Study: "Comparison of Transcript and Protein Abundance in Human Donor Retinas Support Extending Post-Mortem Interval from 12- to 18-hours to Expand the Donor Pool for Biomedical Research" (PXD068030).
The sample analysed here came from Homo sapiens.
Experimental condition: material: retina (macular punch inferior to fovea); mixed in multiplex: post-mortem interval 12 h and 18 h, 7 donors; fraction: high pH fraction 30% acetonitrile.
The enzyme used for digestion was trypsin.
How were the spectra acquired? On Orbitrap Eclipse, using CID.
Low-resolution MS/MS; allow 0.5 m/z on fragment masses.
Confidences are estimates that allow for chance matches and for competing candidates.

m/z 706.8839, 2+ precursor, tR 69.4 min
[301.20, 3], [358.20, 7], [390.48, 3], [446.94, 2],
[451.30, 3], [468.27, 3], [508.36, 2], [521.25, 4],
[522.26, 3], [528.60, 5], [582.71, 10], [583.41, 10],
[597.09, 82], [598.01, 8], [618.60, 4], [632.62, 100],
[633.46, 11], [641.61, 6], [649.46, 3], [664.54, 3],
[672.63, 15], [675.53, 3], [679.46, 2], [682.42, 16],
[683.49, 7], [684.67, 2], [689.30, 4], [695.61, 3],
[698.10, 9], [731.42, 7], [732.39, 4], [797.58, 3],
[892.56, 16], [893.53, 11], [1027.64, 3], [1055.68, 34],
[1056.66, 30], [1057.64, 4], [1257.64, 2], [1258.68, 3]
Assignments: 358.20 y3 | 521.25 y4 | 731.42 y6 | 468.27 b1 | 682.42 b3 | 892.56 b5 | 1055.68 b6 | 597.09 b7(2+) | 632.62 b8(2+) | 664.54 b3-H2O | 1027.64 a6 | 698.10 precursor-H2O(2+) | 683.49 b3 isotope | 732.39 y6 isotope | 893.53 b5 isotope
Leading candidate: (tmtpro)-YTLPLYHAM [firm, 99%]
Calculated mass: 1411.7494 Da | Mass error: +2.7 ppm | Share of listed intensity explained: 68% | Backbone bonds with an ion: 6 of 8 | From protein: Aminopeptidase B (RNPEP, Q9H4A4) | Position in protein: 603-611 | Termini: one end was not made by the enzyme